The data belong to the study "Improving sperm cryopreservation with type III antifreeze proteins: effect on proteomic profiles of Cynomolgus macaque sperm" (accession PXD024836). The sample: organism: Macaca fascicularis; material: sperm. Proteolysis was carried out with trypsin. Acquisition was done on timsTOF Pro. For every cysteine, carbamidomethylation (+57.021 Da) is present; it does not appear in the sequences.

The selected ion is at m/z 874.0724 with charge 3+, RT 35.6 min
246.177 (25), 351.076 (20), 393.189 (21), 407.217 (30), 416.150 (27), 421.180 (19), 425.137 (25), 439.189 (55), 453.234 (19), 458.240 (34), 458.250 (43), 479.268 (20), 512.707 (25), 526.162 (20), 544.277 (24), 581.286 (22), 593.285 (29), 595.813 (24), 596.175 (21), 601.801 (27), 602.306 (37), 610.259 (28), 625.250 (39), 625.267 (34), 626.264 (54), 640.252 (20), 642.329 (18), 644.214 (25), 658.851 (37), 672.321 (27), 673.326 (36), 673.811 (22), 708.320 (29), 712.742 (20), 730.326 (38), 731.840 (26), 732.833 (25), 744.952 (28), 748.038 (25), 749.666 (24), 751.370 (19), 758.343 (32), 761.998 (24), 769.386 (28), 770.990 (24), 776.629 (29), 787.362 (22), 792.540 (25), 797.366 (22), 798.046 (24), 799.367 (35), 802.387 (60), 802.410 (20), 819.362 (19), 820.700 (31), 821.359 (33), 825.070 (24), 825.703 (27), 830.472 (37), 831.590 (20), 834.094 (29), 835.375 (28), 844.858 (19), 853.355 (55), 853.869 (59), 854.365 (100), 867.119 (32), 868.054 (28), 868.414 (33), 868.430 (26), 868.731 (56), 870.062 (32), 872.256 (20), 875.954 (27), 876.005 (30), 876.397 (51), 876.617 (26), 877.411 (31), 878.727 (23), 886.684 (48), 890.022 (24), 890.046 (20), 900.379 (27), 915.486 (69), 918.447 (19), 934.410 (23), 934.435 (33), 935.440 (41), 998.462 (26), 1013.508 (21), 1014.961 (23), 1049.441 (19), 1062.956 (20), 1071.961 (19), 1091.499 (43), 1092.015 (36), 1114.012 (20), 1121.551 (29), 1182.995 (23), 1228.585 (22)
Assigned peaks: 246.177 y2 +VK | 593.285 y5 +DTM | 915.486 y8 +PPK | 458.250 y8++ | 581.286 y10++ +MD | 934.435 y16++ | 998.462 y17++ +K | 1091.499 y18++ +W | 439.189 b4 | 625.267 b5 +W | 730.326 b12++ | 853.355 b14++ +MD | 1071.961 b18++ | 1013.508 y9-NH3 | 877.411 y15-NH3++ | 421.180 b4-H2O | 787.362 b13-NH3++ | 844.858 b14-NH3++ | 1062.956 b18-H2O++ | 1114.012 b19-NH3++ | 1228.585 b21-H2O++ | 868.054 precursor-H2O+++ | 868.414 precursor-NH3+++
Rank 1: ETAHWKPPPWNDMDPPKDTMVK [0.90]
Modified residues: none | Precursor error: -11.3 ppm | Matched intensity: 24% | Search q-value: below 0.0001